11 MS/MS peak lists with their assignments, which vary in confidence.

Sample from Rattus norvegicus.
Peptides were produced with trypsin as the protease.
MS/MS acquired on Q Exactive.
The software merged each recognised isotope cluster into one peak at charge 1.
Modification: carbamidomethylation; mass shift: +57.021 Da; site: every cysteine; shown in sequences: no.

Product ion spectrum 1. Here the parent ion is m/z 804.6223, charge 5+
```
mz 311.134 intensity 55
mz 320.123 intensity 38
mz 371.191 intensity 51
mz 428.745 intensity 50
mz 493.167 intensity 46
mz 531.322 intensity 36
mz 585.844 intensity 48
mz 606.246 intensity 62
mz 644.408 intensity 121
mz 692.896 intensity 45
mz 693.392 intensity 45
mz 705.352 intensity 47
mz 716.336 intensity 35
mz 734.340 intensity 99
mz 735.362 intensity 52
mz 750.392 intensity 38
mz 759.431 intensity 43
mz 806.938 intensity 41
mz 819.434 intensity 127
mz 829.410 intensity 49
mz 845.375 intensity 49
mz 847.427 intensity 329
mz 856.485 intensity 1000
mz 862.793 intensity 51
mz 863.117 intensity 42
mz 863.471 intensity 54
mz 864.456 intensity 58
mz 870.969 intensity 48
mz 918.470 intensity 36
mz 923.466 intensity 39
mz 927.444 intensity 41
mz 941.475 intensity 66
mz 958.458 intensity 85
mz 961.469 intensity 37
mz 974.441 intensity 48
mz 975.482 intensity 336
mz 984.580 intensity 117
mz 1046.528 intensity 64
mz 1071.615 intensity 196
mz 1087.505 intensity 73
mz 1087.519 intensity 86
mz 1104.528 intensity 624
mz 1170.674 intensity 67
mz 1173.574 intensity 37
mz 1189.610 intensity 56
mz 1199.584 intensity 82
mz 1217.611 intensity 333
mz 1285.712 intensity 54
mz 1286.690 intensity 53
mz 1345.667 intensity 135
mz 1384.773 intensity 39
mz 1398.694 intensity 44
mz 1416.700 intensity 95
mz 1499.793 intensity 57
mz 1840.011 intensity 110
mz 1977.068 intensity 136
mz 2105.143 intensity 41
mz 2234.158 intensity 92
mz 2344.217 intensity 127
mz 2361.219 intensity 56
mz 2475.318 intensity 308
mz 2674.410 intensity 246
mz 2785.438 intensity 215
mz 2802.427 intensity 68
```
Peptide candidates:
1. KLHD[Dehydrated]EEIQELQAQIQEQHVQIDVDVSKPDLTAALR, probability 55%
2. KLHDE[Dehydrated]EIQELQAQIQEQHVQIDVDVSKPDLTAALR, probability 15%
3. KLHDEE[Dehydrated]IQELQAQIQEQHVQIDVDVSKPDLTAALR, probability 15%
The doubt is over which residue is modified.
Ions assigned for the leading candidate: y5 at 531.322 | y6 +L at 644.408 | y7 +D at 759.431 | y8 +P at 856.485 | y8²⁺ at 428.745 | y9 +K at 984.580 | y10 +S at 1071.615 | y11 +V at 1170.674 | y11²⁺ at 585.844 | y12 +D at 1285.712 | y13 +V at 1384.773 | y13²⁺ at 692.896 | y14 +D at 1499.793 | y14²⁺ at 750.392 | y15²⁺ +I at 806.938 | y16²⁺ +Q at 870.969 | y17 +V at 1840.011 | y18 +H at 1977.068 | y19 +Q at 2105.143 | y20 +E at 2234.158 | y22 +IQ at 2475.318 | y24 +AQ at 2674.410 | y25 +Q at 2802.427 | b6 at 734.340 | b7 +I at 847.427 | b8 +Q at 975.482 | b9 +E at 1104.528 | b10 +L at 1217.611 | b11 +Q at 1345.667 | b12 +A at 1416.700 | y21-H2O at 2344.217 | y25-NH3 at 2785.438 | b6-H2O at 716.336 | b7-H2O at 829.410 | b8-NH3 at 958.458 | b9-NH3 at 1087.505 | b10-H2O at 1199.584 | b12-H2O at 1398.694 | a7 at 819.434 | a10 at 1189.610 | int EIQ at 371.191 | int HD[Dehydrated]EE at 493.167

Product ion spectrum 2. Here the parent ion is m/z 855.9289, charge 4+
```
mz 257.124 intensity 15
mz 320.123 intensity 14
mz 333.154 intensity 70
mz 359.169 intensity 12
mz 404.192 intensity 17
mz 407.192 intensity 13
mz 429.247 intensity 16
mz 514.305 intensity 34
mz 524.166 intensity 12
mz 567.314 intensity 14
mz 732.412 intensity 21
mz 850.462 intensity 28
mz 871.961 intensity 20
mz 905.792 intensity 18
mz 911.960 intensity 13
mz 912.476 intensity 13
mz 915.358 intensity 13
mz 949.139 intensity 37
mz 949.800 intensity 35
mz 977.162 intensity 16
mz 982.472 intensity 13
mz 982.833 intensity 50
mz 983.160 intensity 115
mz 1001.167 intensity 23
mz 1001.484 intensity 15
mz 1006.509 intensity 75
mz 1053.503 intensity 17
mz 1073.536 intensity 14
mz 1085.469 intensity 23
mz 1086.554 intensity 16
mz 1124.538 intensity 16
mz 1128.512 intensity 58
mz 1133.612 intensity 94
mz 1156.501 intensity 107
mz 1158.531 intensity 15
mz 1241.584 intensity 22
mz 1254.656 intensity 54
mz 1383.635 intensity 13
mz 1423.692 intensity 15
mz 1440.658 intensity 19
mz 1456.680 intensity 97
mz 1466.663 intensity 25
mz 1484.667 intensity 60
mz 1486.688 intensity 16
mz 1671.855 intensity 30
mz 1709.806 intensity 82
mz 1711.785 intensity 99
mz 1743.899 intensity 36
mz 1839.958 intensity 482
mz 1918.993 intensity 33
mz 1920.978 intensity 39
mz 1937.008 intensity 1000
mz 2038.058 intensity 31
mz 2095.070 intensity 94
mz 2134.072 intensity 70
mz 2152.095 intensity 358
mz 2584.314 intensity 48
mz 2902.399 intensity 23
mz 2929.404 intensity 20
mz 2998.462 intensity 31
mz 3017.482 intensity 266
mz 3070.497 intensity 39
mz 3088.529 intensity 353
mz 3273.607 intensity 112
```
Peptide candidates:
1. FGQAATMEGIGAIGGTPPAFNRPAPGAEFAPNKR plus a sodium ion in place of a proton (+21.982 Da), site not determined, probability 90%
Ions assigned: y4 at 514.305 | y6 +FA at 732.412 | y10 at 1086.554 | y12 +PA at 1254.656 | y15 +FNR at 1671.855 | y16²⁺ +A at 871.961 | y17 +P at 1839.958 | y18 +P at 1937.008 | y19 +T at 2038.058 | y20 +G at 2095.070 | y21 +G at 2152.095 | y28³⁺ at 949.139 | y29³⁺ +T at 982.833 | y30 +A at 3017.482 | y30³⁺ at 1006.509 | y31 +A at 3088.529 | y33 +GQ at 3273.607 | b3 +FGQ at 333.154 | b4 +A at 404.192 | b9 at 915.358 | b11 +IG at 1085.469 | b12 +A at 1156.501 | b15 +IGG at 1383.635 | b16 +T at 1484.667 | y17-NH3²⁺ at 911.960 | y18-H2O at 1918.993 | y21-H2O at 2134.072 | y29-NH3 at 2929.404 | y31-H2O at 3070.497 | b16-H2O at 1466.663 | a12 at 1128.512 | a16 at 1456.680 | int GQA at 257.124 | y29³⁺ iso1 at 983.160

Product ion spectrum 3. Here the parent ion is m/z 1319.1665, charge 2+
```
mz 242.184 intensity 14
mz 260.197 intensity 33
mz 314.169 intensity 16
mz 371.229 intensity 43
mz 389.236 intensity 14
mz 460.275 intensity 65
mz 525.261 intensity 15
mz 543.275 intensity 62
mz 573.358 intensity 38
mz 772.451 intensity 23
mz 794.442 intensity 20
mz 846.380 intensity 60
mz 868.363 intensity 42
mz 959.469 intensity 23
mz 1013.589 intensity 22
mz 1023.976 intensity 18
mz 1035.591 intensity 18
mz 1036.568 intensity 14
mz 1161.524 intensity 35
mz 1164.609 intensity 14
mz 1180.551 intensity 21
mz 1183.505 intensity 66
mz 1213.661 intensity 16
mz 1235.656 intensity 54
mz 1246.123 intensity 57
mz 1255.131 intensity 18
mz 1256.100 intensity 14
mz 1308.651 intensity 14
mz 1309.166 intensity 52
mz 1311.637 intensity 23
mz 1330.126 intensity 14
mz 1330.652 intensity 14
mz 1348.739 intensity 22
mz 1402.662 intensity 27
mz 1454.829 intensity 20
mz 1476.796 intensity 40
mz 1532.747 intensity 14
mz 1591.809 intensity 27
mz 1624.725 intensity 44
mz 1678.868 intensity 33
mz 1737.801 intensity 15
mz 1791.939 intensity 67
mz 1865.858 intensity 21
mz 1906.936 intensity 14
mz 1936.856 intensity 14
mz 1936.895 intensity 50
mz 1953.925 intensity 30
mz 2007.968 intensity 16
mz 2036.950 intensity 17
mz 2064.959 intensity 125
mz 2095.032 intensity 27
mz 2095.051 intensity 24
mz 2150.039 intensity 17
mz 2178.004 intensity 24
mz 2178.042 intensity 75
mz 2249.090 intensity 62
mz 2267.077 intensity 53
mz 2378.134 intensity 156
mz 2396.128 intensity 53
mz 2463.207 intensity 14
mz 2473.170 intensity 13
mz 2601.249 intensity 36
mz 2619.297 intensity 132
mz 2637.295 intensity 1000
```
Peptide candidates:
1. KLEGDSTDLSDQIAELQAQIAELK, carrying a sodium ion in place of a proton (+21.982 Da) at an undetermined site, probability 90%
Ions assigned: y2 +LK at 260.197 | y3 +E at 389.236 | y4 +A at 460.275 | y5 +I at 573.358 | y7 +AQ at 772.451 | y9 +LQ at 1013.589 | y10 +E[Cation:Na] at 1164.609 | y11 +A at 1235.656 | y12 +I at 1348.739 | y13 +Q at 1476.796 | y14 +D at 1591.809 | y15 +S at 1678.868 | y16 +L at 1791.939 | y17 +D at 1906.936 | y19 +ST at 2095.051 | y21 +GD at 2267.077 | y22 +E at 2396.128 | y23²⁺ +L at 1255.131 | b2 +KL at 242.184 | b3 +E at 371.229 | b5 +GD at 543.275 | b8 +STD at 846.380 | b9 +L at 959.469 | b11 +SD at 1161.524 | b13 +QI at 1402.662 | b15 +AE[Cation:Na] at 1624.725 | b16 +L at 1737.801 | b17 +Q at 1865.858 | b18 +A at 1936.895 | b19 +Q at 2064.959 | b20 +I at 2178.042 | b21 +A at 2249.090 | b22 +E at 2378.134 | b23²⁺ +L at 1246.123 | b5-H2O at 525.261 | b19-H2O²⁺ at 1023.976 | b22-H2O²⁺ at 1180.551 | b23-H2O at 2473.170 | a20 at 2150.039 | prec at 2637.295 | int IAE at 314.169

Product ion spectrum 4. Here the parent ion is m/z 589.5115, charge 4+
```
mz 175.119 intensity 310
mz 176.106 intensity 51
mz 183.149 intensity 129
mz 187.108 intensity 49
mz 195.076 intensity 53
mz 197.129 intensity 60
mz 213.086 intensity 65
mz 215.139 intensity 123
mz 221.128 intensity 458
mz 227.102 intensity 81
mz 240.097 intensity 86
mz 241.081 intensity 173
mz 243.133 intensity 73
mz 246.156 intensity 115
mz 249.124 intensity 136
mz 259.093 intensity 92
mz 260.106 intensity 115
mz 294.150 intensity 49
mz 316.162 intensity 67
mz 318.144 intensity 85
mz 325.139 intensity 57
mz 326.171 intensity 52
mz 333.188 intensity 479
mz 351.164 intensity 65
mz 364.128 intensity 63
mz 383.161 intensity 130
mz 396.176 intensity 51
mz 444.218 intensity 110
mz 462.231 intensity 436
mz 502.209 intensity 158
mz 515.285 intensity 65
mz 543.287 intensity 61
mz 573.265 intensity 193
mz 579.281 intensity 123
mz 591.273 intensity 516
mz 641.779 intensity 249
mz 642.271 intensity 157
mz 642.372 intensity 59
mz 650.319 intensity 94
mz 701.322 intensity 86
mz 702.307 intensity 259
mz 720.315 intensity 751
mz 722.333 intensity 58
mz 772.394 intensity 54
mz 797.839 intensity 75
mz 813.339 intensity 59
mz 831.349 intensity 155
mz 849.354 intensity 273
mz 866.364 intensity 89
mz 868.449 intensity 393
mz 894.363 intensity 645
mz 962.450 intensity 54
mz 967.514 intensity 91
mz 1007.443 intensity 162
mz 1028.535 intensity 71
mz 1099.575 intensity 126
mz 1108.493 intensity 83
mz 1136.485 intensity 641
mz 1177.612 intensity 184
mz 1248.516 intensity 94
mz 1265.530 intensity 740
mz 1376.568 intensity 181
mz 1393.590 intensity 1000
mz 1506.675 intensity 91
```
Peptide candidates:
1. MQQNIQELEEQLEEEESAR + a sodium ion in place of a proton (+21.982 Da) (site open), probability 90%
Ions assigned: y1 +R at 175.119 | y2 +A at 246.156 | y3 +S at 333.188 | y4 +E at 462.231 | y5 +E at 591.273 | y6 +E at 720.315 | y7 +E at 849.354 | y8 +L at 962.450 | b2 +MQ at 260.106 | b4 +QN at 502.209 | b7 +IQE[Cation:Na] at 894.363 | b8 +L at 1007.443 | b9 +E at 1136.485 | b10 +E at 1265.530 | b11 +Q at 1393.590 | b12 +L at 1506.675 | y3-NH3 at 316.162 | y4-H2O at 444.218 | y5-H2O at 573.265 | y6-H2O at 702.307 | y7-H2O at 831.349 | y12-H2O²⁺ at 722.333 | y13-H2O²⁺ at 797.839 | b10-NH3 at 1248.516 | b11-NH3 at 1376.568 | int LE-CO at 215.139 | int EE-H2O at 241.081 | int LE at 243.133 | int EE at 259.093

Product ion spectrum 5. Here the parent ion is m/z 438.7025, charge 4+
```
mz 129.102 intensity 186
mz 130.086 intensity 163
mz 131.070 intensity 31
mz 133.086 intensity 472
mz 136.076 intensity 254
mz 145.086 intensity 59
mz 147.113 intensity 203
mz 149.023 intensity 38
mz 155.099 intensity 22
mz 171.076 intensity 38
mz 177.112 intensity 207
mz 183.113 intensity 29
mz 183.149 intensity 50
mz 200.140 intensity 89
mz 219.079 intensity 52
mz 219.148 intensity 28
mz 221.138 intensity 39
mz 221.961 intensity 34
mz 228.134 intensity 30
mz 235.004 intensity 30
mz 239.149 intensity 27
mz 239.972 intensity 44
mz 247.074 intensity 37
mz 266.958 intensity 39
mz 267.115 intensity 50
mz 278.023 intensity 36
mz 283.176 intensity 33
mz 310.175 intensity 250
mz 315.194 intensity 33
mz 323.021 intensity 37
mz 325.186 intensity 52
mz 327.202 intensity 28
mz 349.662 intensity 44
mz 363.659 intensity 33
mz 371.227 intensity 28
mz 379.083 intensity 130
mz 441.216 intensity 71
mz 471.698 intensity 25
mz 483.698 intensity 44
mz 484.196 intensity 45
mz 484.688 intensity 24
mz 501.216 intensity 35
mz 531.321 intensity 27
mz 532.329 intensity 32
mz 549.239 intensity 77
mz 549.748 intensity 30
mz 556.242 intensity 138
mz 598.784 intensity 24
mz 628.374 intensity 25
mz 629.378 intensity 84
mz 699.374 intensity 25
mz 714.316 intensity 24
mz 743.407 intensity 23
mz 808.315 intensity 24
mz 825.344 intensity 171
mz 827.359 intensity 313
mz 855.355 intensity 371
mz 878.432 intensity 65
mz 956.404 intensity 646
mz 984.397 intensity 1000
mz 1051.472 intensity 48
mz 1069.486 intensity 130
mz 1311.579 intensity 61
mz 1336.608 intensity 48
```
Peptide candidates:
1. NLPIYSEEIVDMYK and a calcium ion in place of two protons (+37.947 Da), position not fixed by the fragments, probability 90%
Ions assigned: y1 +K at 147.113 | y2 +Y at 310.175 | y3 +M at 441.216 | y4 +D at 556.242 | b2 +NL at 228.134 | b3 +P at 325.186 | b7 at 855.355 | b8 +E at 984.397 | b11 +IVD at 1311.579 | y1-H2O at 129.102 | y1-NH3 at 130.086 | a2 at 200.140 | a7 at 827.359 | a8 at 956.404 | int DM-CO at 219.079 | int DM at 247.074 | imm Y at 136.076

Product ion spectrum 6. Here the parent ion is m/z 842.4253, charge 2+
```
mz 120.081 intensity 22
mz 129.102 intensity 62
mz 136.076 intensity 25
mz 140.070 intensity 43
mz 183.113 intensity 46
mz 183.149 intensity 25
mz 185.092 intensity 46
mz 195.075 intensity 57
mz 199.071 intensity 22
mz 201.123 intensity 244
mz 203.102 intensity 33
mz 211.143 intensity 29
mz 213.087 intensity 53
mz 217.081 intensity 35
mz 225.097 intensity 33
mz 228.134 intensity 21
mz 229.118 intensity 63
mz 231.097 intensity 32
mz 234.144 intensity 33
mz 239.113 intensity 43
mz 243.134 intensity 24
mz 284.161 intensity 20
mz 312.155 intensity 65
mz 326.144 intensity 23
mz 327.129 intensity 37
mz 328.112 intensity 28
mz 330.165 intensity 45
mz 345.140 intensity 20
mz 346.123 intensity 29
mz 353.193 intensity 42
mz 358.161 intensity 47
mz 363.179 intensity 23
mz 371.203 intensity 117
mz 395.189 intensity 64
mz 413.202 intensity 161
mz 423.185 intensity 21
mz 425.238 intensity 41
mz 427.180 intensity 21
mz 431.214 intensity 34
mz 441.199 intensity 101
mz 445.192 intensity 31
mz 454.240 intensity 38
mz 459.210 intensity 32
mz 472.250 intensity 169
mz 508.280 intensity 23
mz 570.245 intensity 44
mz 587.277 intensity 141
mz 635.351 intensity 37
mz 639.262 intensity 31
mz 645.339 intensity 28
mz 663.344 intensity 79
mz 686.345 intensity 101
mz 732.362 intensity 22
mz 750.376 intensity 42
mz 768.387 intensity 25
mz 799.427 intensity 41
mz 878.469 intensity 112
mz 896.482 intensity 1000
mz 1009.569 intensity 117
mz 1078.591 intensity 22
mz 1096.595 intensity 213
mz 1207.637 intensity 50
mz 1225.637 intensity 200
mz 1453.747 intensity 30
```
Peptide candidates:
1. ETN[Deamidated]LESLPLVDTHSK, probability 70%
Ions assigned: y2 +SK at 234.144 | y3 +H at 371.203 | y4 +T at 472.250 | y5 +D at 587.277 | y6 +V at 686.345 | y7 +L at 799.427 | y8 +P at 896.482 | y9 +L at 1009.569 | y10 +S at 1096.595 | y11 +E at 1225.637 | y13 +N[Deamidated]L at 1453.747 | b2 +ET at 231.097 | b3 +N[Deamidated] at 346.123 | b4 +L at 459.210 | y1-H2O at 129.102 | y3-H2O at 353.193 | y4-H2O at 454.240 | y8-H2O at 878.469 | y10-H2O at 1078.591 | y11-H2O at 1207.637 | b2-H2O at 213.087 | b3-H2O at 328.112 | b4-H2O at 441.199 | b5-H2O at 570.245 | a2 at 203.102 | a4 at 431.214 | int SL-H2O at 183.113 | int LP-CO at 183.149 | int TN[Deamidated]-H2O at 199.071 | int SL at 201.123 | int LP at 211.143 | int TN[Deamidated] at 217.081 | int HS at 225.097 | int N[Deamidated]L at 229.118 | int TH at 239.113 | int LE at 243.134 | int TN[Deamidated]L-H2O at 312.155 | int THS at 326.144 | int TN[Deamidated]L at 330.165 | int N[Deamidated]LE at 358.161 | int PLVD at 425.238 | int N[Deamidated]LES at 445.192 | int PLVDTH at 663.344

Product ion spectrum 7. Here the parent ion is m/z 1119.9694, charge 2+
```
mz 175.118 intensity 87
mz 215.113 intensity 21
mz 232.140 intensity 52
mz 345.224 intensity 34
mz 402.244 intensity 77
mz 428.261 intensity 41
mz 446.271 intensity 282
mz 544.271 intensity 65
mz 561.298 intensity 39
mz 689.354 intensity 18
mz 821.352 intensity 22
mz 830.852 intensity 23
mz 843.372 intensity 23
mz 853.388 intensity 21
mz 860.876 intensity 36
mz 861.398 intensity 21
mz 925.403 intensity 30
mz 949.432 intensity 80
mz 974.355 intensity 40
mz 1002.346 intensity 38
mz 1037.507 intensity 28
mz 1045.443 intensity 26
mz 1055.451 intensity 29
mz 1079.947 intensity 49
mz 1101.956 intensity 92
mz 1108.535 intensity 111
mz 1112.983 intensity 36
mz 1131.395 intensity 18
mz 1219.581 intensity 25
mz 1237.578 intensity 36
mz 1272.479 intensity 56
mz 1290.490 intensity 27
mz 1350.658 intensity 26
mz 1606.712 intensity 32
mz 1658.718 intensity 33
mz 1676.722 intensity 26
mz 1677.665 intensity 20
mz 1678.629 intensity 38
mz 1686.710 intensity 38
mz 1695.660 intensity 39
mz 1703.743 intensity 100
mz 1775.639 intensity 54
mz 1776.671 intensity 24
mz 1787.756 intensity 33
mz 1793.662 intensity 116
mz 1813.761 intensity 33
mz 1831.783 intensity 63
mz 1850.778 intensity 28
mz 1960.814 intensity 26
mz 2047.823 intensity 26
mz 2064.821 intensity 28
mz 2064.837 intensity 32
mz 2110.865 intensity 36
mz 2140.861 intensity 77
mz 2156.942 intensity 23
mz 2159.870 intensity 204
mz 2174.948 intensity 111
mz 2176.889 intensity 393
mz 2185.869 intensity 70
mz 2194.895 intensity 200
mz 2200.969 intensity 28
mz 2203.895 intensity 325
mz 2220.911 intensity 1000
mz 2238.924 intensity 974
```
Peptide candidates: not identified

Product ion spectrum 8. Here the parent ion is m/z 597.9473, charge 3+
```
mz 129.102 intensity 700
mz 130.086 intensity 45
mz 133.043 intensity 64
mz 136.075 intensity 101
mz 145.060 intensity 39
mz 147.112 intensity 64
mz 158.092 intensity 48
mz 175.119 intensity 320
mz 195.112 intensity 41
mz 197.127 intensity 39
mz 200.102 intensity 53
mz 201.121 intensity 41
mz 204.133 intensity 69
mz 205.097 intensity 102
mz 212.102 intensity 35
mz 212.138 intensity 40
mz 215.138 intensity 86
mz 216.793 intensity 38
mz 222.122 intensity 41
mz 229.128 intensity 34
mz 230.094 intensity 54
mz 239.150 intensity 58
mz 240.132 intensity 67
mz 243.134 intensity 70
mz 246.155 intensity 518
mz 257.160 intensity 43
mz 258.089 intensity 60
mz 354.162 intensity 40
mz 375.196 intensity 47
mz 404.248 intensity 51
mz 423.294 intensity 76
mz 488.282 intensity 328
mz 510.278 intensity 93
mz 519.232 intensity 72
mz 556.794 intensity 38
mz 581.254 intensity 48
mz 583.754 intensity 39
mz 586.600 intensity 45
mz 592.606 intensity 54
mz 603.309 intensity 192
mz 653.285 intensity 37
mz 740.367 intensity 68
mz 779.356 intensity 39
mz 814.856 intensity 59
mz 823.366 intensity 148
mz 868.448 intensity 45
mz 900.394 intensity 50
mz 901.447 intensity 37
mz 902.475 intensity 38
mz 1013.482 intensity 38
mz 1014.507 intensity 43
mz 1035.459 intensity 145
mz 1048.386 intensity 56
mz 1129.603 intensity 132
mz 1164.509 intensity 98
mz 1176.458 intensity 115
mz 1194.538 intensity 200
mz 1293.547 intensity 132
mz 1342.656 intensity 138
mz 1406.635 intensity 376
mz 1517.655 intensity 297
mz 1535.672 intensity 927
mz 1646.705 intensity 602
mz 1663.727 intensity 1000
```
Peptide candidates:
1. KQELEEICHDLEAR plus a sodium ion in place of a proton (+21.982 Da), site not determined, probability 90%
Ions assigned: y1 +R at 175.119 | y2 +A at 246.155 | y3 +E at 375.196 | y4 +L at 488.282 | y5 +D at 603.309 | y6 +H at 740.367 | y7 +C at 900.394 | y8 +I at 1013.482 | y9 +E[Cation:Na] at 1164.509 | y10 +E at 1293.547 | y11 +L at 1406.635 | y12 +E at 1535.672 | y13 +Q at 1663.727 | b2 +KQ at 257.160 | b6 at 779.356 | y1-NH3 at 158.092 | y2-NH3 at 229.128 | y12-H2O at 1517.655 | y13-NH3 at 1646.705 | y13-H2O²⁺ at 823.366 | b2-H2O at 239.150 | b2-NH3 at 240.132 | int EL-CO at 215.138 | int EL at 243.134 | imm C(cam) at 133.043

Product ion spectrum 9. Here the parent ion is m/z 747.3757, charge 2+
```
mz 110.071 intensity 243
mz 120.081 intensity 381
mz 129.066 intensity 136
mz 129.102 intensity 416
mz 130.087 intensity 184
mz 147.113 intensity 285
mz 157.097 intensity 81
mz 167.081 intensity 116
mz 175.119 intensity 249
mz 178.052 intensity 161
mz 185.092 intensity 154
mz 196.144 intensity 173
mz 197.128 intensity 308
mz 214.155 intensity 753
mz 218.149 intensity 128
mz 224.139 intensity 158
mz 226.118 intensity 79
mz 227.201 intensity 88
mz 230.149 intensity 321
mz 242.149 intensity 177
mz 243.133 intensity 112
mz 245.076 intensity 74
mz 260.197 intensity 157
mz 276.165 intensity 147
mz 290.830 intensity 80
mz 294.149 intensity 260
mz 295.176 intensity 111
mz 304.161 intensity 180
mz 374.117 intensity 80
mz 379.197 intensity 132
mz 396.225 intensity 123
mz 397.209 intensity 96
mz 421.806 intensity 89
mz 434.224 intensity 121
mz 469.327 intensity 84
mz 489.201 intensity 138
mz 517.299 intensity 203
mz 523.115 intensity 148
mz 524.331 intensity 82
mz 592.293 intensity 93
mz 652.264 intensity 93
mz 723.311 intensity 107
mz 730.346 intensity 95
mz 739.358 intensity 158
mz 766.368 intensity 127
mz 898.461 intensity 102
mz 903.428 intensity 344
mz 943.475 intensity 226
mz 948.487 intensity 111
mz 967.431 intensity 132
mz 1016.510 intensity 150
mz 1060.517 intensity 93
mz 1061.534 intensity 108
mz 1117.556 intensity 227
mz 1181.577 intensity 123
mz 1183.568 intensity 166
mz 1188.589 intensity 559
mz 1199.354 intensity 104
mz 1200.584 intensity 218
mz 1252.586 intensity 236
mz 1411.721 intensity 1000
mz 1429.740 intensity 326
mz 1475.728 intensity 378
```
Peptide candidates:
1. QIATLHAQVTDM[Oxidation]K and a sodium ion in place of a proton (+21.982 Da), position not fixed by the fragments, probability 40%
Ions assigned: y1 +K at 147.113 | y2 +M[Oxidation] at 294.149 | y8 at 967.431 | y10 +TL at 1181.577 | y11 +A at 1252.586 | b2 +QI at 242.149 | b11 at 1200.584 | y1-H2O at 129.102 | y1-NH3 at 130.087 | y2-CH4SO at 230.149 | y7-CH4SO at 766.368 | y8-CH4SO at 903.428 | y9-CH4SO at 1016.510 | y10-CH4SO at 1117.556 | b2-H2O at 224.139 | b3-H2O at 295.176 | b4-H2O at 396.225 | b4-NH3 at 397.209 | b11-NH3 at 1183.568 | b11-NH3²⁺ at 592.293 | a2 at 214.155 | imm H at 110.071

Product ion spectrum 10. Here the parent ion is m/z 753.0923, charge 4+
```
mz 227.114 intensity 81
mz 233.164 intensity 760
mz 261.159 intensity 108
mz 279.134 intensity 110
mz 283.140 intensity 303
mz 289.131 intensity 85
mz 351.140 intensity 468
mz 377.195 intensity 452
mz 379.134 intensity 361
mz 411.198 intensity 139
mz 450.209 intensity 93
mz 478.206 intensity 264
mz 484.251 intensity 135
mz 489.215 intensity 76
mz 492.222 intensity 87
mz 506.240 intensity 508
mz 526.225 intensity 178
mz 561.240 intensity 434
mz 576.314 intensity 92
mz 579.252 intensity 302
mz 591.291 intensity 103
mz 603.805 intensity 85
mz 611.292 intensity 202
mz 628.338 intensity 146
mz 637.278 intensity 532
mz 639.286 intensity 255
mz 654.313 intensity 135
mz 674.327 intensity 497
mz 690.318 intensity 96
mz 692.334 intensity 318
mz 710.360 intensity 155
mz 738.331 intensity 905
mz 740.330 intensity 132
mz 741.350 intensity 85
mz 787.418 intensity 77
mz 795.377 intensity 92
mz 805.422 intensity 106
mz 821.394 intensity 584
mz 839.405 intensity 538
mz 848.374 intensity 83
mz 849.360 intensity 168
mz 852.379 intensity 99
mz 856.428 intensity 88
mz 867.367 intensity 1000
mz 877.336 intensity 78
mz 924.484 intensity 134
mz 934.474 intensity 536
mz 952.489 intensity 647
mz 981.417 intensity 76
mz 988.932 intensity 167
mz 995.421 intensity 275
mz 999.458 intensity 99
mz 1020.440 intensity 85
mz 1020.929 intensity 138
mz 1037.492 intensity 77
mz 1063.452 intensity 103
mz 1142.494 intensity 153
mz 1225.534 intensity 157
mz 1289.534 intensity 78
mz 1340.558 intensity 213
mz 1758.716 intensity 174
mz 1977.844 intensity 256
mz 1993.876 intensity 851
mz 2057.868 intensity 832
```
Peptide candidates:
1. FLSN[Ammonia-loss]GHVTIPGQQDKDM[Oxidation]FQETMEAMR, probability 35%
Ions assigned: y3 +AMR at 377.195 | y4 +E at 506.240 | y5 +M at 637.278 | y6 +T at 738.331 | y7 +E at 867.367 | y8 +Q at 995.421 | y9 +F at 1142.494 | y10 +M[Oxidation] at 1289.534 | y17 at 2057.868 | b2 +FL at 261.159 | b6 at 639.286 | b8 +VT at 839.405 | b9 +I at 952.489 | y2-NH3 at 289.131 | y4-NH3 at 489.215 | y7-H2O at 849.360 | y10-CH4SO at 1225.534 | y11-CH4SO at 1340.558 | y14-NH3 at 1758.716 | y17-CH4SO at 1993.876 | y17-H2O²⁺ at 1020.440 | y17-NH3²⁺ at 1020.929 | b8-H2O at 821.394 | b8-H2O²⁺ at 411.198 | b9-H2O at 934.474 | b18-NH3²⁺ at 999.458 | a2 at 233.164 | a6 at 611.292 | int PGQ at 283.140 | int SN[Ammonia-loss]GH at 379.134 | int PGQQD at 526.225

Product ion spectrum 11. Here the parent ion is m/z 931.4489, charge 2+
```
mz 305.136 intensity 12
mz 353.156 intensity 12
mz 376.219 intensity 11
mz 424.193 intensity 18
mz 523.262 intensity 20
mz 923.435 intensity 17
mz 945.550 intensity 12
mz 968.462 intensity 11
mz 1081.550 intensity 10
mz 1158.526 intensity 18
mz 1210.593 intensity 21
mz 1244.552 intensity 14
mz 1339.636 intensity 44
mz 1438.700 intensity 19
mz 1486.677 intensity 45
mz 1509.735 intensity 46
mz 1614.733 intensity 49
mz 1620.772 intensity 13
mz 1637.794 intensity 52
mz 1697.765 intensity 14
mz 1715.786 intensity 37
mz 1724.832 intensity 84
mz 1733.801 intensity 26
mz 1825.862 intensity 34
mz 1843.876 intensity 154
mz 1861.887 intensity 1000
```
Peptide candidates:
1. HSQAVEELAEQLEQTK with a sodium ion in place of a proton (+21.982 Da) (unlocalised), probability 90%
Ions assigned: y3 +QTK at 376.219 | y8 at 968.462 | y9 +L at 1081.550 | y10 +E at 1210.593 | y11 +E at 1339.636 | y12 +V at 1438.700 | y13 +A at 1509.735 | y14 +Q at 1637.794 | y15 +S at 1724.832 | b3 +HSQ at 353.156 | b4 +A at 424.193 | b5 +V at 523.262 | b11 at 1244.552 | b13 +LE at 1486.677 | b14 +Q at 1614.733 | b15 +T at 1715.786 | y14-NH3 at 1620.772 | b15-H2O at 1697.765 | prec at 1861.887